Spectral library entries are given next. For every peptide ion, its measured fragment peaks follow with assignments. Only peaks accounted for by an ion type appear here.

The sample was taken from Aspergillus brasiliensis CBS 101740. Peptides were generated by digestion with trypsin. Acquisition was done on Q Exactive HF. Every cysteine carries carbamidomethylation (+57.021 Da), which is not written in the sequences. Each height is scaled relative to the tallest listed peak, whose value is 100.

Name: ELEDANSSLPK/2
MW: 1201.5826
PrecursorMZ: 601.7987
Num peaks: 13
84.081 31 imm. K-NH3
86.097 84 imm. L/I
102.055 54 a1
129.102 71 y1-H2O
147.113 30 y1
201.124 23 internal-SL
215.139 87 a2
244.165 100 y2
469.199 25 b4-H2O
531.318 27 y5
716.395 24 y7
831.411 33 y8
960.457 21 y9
Confidence: secure

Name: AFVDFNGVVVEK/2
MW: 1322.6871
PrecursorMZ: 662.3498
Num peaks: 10
120.081 100 imm. F
129.102 33 y1-H2O
147.113 16 y1
191.118 93 a2
219.112 62 b2
276.156 13 y2
474.288 22 y4
891.498 16 y8
1006.516 42 y9
1105.587 23 y10
Confidence: secure